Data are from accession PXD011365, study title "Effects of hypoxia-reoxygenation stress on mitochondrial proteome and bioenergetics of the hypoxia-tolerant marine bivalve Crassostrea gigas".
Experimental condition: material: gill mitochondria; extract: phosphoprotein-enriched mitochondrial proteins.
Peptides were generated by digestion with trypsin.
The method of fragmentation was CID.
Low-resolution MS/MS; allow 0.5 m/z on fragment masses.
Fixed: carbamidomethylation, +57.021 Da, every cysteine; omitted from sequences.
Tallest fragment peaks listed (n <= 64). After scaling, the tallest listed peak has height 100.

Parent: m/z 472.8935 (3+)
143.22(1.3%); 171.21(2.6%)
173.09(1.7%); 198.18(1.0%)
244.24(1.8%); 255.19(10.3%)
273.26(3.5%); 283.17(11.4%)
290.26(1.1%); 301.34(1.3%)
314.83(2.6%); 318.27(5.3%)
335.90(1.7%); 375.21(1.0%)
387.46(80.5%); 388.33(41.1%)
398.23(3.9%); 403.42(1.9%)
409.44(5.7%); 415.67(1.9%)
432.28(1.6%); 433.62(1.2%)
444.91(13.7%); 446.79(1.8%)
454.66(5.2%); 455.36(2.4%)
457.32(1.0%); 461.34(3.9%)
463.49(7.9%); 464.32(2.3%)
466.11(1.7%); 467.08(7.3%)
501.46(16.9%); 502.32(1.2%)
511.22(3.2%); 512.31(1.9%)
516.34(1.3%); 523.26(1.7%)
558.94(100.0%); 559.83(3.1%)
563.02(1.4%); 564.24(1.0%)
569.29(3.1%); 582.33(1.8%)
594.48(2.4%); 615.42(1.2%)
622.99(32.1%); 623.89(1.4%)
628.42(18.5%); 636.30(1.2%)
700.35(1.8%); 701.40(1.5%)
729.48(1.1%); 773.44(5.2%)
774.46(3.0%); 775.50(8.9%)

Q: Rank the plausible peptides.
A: GDGADIAFHFNPR, 0.99

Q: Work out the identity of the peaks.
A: y6++ 409.44, y7++ 444.91, y8++ 501.46, y9++ 558.94, y10++ 594.48, y11++ 622.99, y2-NH3 255.19, b4-H2O 283.17, b5-H2O 398.23, b6-H2O 511.22, precursor-H2O+++ 467.08

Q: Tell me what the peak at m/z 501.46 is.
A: It is y8++ at m/z 501.46: the last 8 residues (IAFHFNPR), charge 2+.